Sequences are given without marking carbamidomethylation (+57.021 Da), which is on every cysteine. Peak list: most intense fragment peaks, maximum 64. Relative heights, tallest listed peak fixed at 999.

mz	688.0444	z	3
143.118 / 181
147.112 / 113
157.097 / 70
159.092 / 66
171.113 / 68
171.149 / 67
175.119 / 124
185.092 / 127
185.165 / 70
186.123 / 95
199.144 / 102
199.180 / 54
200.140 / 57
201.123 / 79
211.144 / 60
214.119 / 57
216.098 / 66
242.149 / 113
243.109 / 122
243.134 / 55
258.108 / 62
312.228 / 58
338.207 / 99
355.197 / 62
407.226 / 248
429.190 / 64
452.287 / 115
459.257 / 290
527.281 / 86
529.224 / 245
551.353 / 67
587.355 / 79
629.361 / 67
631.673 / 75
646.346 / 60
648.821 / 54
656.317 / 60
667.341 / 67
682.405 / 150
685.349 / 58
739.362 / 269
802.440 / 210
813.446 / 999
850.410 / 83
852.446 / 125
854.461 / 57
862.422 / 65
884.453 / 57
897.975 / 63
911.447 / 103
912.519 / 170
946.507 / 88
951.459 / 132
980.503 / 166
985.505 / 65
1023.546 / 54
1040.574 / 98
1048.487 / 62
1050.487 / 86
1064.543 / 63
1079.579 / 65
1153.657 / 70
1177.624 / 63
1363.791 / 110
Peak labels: 143.12 = a2, 147.11 = y1, 157.10 = int(PS-CO), 171.11 = b2, 185.09 = int(PS), 211.14 = int(LP), 216.10 = int(SQ), 242.15 = int(LQ), 258.11 = int(QE), 355.20 = b4, 407.23 = y7^2, 452.29 = int(PLLQ), 459.26 = y4, 529.22 = int(PSSQE), 551.35 = int(PLLQV), 587.36 = y5, 667.34 = int(PEKPSQ), 682.41 = y12^2, 802.44 = b15^2, 813.45 = y7, 854.46 = y15^2, 897.98 = y16^2, 912.52 = y8, 946.51 = y17^2, 1023.55 = y9-NH3, 1040.57 = y9, 1153.66 = y10, 1363.79 = y12
Best hit: GLPSSQEPLLQVPEKPSQK
Estimated confidence: 99%
Chemical formula: C91H152N24O30; Calculated monoisotopic mass: 2061.1106 Da; Explained intensity: 58%; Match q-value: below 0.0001; Protein: Transforming acidic coiled-coil-containing protein 2 (Tacc2, Q9JJG0); Species: Mus musculus; Precursor neutral mass: 2061.111 Da; Residues whose order the peaks leave open: G1-L2, S5-E7, P8-L9, P13-E14, P16-Q18

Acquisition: Source species: Mus musculus. Experimental condition: material: whole brain; genotype: wild type (Grb2 fl/fl control). Proteins were proteolysed with trypsin. How were the spectra acquired? On Q Exactive Plus, using HCD.